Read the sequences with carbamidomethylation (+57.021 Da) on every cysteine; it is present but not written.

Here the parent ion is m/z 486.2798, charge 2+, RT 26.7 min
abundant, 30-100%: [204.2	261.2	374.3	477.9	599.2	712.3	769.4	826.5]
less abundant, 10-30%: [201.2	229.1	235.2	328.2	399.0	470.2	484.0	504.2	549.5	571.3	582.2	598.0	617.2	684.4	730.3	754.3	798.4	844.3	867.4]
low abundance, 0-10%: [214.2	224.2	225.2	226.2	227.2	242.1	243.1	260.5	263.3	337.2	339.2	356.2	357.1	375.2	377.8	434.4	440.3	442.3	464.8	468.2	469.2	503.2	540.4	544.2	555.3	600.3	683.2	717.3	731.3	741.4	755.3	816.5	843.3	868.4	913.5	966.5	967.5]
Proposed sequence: QLILENNK, very high, 99%
Mods: none | Molecular formula: C42H74N12O14 | Share of listed intensity explained: 21% | Bond coverage: 4 of 7 | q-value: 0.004 | Protein match: HTH DNA-binding protein (zpcW, S5DQ32) | Position in protein: 158-165 | Taxon: Bacillus subtilis | Observed mass: 970.545 Da
Matched peaks:
ion	m/z
y2	261.2
y4	504.2
y5	617.2
y6	730.3
b2	242.1
b4	468.2
y2-H2O	243.1
y3-H2O	357.1
y7-NH3	826.5
b2-H2O	224.2
b3-H2O	337.2
a2	214.2
y6+i	731.3

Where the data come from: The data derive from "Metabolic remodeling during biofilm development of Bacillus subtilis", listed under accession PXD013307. The sample is from Bacillus subtilis subsp. subtilis NCIB 3610 = ATCC 6051 = DSM 10. Sample conditions: strain: NCIB 3610; material: pellicle biofilm cells; time: 32 h. For digestion, trypsin was used. Precursor fragmentation: HCD. Fragments were measured at unit resolution, so match them within 0.5 m/z.